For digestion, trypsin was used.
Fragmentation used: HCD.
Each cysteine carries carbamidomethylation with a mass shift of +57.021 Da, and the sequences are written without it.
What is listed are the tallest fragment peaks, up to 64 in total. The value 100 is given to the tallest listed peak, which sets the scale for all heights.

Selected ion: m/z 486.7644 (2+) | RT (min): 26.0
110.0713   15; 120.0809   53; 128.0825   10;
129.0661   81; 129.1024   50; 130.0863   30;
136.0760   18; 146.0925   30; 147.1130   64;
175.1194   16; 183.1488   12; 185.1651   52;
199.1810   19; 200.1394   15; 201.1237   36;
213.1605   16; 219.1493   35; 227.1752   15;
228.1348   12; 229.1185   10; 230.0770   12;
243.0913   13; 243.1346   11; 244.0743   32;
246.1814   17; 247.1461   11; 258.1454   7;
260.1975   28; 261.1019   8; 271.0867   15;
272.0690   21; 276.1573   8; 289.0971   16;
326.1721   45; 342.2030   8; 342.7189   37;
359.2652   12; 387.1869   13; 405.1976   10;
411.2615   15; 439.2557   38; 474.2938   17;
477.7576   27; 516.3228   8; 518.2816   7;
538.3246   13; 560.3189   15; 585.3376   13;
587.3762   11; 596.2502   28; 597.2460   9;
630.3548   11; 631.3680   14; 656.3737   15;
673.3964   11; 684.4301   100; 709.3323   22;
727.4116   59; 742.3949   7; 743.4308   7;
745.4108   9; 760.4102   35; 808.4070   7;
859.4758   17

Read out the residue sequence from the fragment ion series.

Given a precursor m/z of 486.7644 and a charge of 2+, the neutral mass equals 971.514 Da.

y ladder (C-terminus first), start = water + proton (19.018):
y1 147.1130: +128.0952 = K
y2 246.1814: +99.0684 = V
y3 359.2652: +113.0838 = L/I
y4 474.2938: +115.0286 = D
y5 587.3762: +113.0824 = L/I
y6 684.4301: +97.0539 = P
How far from the last y ion to MH+? 288.09 = a gap (could be C(+57.02) + Q, in either order)

So far the sequence reads (288.09 Da)PLDLVK, with masses in place of the unread parts. L stands for leucine or isoleucine, which have the same mass.

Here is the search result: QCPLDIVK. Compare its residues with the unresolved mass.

The gap of 288.09 is QC[+57.0215], calculated 288.089.
The whole peptide comes to 971.511 Da, against 971.514 measured.

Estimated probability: 99%
Peak assignments: y1+ (147.1130), y2+ (246.1814), y3+ (359.2652), y4+ (474.2938), y5+ (587.3762), y6+ (684.4301), y6++ (342.7189), b2+ (289.0971), y1-H2O+ (129.1024), y1-NH3+ (130.0863), b2-H2O+ (271.0867), b2-NH3+ (272.0690), b5-H2O+ (596.2502), b6-H2O+ (709.3323), b7-H2O+ (808.4070), a2+ (261.1019), precursor-H2O++ (477.7576), PLD internal (326.1721), LDI internal (342.2030), PLDI internal (439.2557), PLDIV internal (538.3246)